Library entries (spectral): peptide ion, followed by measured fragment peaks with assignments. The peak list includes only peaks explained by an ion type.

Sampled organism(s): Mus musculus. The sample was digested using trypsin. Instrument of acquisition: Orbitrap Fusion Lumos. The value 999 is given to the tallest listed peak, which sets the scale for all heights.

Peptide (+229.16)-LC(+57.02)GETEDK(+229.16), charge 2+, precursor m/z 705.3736
230.170 999 tag ion
315.260 120 a1
343.255 133 b1
347.103 23 internal-C(+57.02)GE
376.276 335 y1
475.291 32 a2
491.303 71 y2
503.286 44 b2
560.308 35 b3
620.345 37 y3
661.354 63 a4
689.349 82 b4
721.394 49 y4
790.397 24 b5
907.453 28 y6
919.439 45 b6
1034.466 101 b7
1067.489 91 y7
Assignment confidence: 99%